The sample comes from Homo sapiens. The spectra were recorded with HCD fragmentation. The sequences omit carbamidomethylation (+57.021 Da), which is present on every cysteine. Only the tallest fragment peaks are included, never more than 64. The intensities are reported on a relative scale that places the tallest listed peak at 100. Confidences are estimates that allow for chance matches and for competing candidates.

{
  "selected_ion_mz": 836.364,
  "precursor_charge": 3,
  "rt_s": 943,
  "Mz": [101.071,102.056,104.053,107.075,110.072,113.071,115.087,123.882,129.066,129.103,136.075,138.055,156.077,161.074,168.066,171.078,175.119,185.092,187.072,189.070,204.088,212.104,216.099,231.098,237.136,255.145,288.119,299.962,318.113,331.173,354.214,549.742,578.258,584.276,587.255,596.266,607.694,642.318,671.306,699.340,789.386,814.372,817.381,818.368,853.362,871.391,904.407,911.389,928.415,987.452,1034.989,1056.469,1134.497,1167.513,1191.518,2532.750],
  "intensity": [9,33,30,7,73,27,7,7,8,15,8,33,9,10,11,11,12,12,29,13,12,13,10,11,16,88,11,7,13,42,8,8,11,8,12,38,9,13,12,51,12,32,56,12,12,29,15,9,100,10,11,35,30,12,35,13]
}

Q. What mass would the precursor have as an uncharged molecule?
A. Mass (neutral) 2506.070 Da, computed as (m/z − 1.00728) × 3.

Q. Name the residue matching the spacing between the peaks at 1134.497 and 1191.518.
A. Taking the difference yields 57.021, in agreement with glycine (G), residue mass 57.021.

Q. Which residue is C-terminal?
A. Valine (V)

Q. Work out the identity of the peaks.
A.
  928.42 y10
  255.15 y2
  110.07 imm. H
  817.38 b8
  699.34 y7
  331.17 b3
  596.27 b12^2
  1191.52 b12
  1056.47 y12
  102.06 imm. E
  814.37 y8
  1134.50 b11
  104.05 imm. M
  871.39 y9
  187.07 int(EG)
  237.14 y2-H2O
  904.41 b9
  189.07 int(GM)
  318.11 int(EGM)
  642.32 y6
  185.09 int(PS)
  587.26 b12-H2O^2
  789.39 a8
  1167.51 y13-H2O
  671.31 b7-H2O
  231.10 int(TE)
  288.12 int(TEG)
  161.07 int(GM-CO)
  987.45 b10-H2O
  216.10 int(SQ)
  911.39 y10-NH3
  101.07 imm. Q
  584.28 b6-H2O
  129.07 int(GA)
  354.21 y3

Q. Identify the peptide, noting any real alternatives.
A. SSRPSSSQSTEGMEGAGGN[+0.9840]GSSNVHV
ID confidence: very strong, 99%